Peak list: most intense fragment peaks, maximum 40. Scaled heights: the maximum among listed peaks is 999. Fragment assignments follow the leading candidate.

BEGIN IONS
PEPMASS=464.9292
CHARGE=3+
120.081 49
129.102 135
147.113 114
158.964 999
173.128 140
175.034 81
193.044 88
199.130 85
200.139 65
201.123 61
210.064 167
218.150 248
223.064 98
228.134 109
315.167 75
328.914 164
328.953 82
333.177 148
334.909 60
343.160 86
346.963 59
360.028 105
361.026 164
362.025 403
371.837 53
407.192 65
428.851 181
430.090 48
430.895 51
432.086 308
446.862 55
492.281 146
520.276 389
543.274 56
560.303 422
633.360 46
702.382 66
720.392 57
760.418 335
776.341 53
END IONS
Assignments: 147.113 y1 | 218.150 y2 | 333.177 y3 | 560.303 y5 | 760.418 y7 | 407.192 b3 | 520.276 b4 | 633.360 b5 | 720.392 b6 | 129.102 y1-H2O | 200.139 y2-H2O | 201.123 y2-NH3 | 315.167 y3-H2O | 543.274 y5-NH3 | 702.382 b6-H2O | 492.281 a4 | 343.160 int. NLD
What it could be:
1. KYDLISLNLDAK, 99%
Modified residues: none
Molecular formula: C63H105N15O20
Calculated mass: 1391.7660 Da
Precursor mass error: -0.2 ppm
Bonds covered: 8 of 11
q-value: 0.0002
Source protein: Cation diffusion facilitator family transporter (NVIE_010720, A0A060HF83)
Protein positions: 142-153
Species: Nitrososphaera viennensis
Precursor neutral mass: 1391.766 Da
Stretches of unproven order: K1-D3, N8-L9

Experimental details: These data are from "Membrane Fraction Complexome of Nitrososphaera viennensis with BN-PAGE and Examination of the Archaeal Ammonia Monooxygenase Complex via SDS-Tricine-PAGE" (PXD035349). Sample source (organism): Nitrososphaera viennensis EN76. Conditions of this sample: strain: EN76; material: membrane fraction; medium: freshwater medium with ammonium chloride and pyruvate; setting: continuous bioreactor culture; extract: n-dodecyl-beta-D-maltoside solubilised membrane proteins, gel bands. The sample was digested using trypsin. Instrument of acquisition: Q Exactive HF. Where isotope peaks gave a fragment's charge, it was converted to its singly charged m/z.